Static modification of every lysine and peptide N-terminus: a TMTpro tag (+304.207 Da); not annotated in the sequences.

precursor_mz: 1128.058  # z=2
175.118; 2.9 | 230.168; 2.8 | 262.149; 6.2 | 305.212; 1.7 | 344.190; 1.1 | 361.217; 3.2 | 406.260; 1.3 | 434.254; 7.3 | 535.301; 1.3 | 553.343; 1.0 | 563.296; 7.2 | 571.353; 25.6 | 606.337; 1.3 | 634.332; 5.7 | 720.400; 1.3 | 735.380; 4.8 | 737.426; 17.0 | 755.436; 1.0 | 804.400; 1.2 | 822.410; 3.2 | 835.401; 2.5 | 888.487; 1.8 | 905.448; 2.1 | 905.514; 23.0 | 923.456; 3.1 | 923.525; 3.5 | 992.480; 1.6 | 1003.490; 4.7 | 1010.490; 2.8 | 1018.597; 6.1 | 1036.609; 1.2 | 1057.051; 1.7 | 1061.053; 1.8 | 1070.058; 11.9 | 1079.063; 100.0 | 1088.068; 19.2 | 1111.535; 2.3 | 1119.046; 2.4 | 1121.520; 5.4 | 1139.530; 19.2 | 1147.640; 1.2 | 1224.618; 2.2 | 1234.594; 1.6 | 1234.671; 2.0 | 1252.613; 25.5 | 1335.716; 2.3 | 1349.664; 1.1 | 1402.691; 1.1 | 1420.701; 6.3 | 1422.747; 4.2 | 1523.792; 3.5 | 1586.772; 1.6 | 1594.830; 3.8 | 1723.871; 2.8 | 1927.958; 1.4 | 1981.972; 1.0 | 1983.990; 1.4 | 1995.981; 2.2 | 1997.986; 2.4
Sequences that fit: {"EEATSTSEIPAPS(+79.97)PIVSR": "high, 99%"}
Mods: phosphorylation on S13; Molecular formula: C87[13C]7H157N22[15N]2O37P; Share of listed intensity explained: 86%; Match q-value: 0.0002; Observed mass: 2254.101 Da; Stretches of unproven order: P12-S13, P14-I15
Marked peaks:
175.118; 2.9 y1 | 230.168; 2.8 unknown | 262.149; 6.2 y2 | 305.212; 1.7 whole tag | 344.190; 1.1 y3-NH3 | 361.217; 3.2 y3 | 406.260; 1.3 a1 | 434.254; 7.3 b1 | 535.301; 1.3 a2 | 553.343; 1.0 y5-H2O | 563.296; 7.2 b2 | 571.353; 25.6 y5 | 606.337; 1.3 a3 | 634.332; 5.7 b3 | 720.400; 1.3 unknown | 735.380; 4.8 b4 | 737.426; 17.0 y7-H3PO4 | 755.436; 1.0 unknown | 804.400; 1.2 b5-H2O | 822.410; 3.2 b5 | 835.401; 2.5 y7 | 888.487; 1.8 unknown | 905.448; 2.1 b6-H2O | 905.514; 23.0 y9-H3PO4 | 923.456; 3.1 b6 | 923.525; 3.5 unknown | 992.480; 1.6 b7-H2O | 1003.490; 4.7 y9 | 1010.490; 2.8 b7 | 1018.597; 6.1 y10-H3PO4 | 1036.609; 1.2 unknown | 1057.051; 1.7 unknown | 1061.053; 1.8 unknown | 1070.058; 11.9 unknown | 1079.063; 100.0 parent-H3PO4(2+) | 1088.068; 19.2 unknown | 1111.535; 2.3 a8 | 1119.046; 2.4 parent-H2O(2+) | 1121.520; 5.4 b8-H2O | 1139.530; 19.2 b8 | 1147.640; 1.2 y11-H3PO4 | 1224.618; 2.2 a9 | 1234.594; 1.6 b9-H2O | 1234.671; 2.0 y12-H3PO4 | 1252.613; 25.5 b9 | 1335.716; 2.3 y13-H3PO4 | 1349.664; 1.1 b10 | 1402.691; 1.1 b11-H2O | 1420.701; 6.3 b11 | 1422.747; 4.2 y14-H3PO4 | 1523.792; 3.5 y15-H3PO4 | 1586.772; 1.6 b13-H3PO4 | 1594.830; 3.8 y16-H3PO4 | 1723.871; 2.8 y17-H3PO4 | 1927.958; 1.4 unknown | 1981.972; 1.0 unknown | 1983.990; 1.4 unknown | 1995.981; 2.2 unknown | 1997.986; 2.4 unknown

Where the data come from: Recorded for this sample: fraction: 5. Protein digestion was performed with trypsin. For these spectra the fragmentation method was HCD.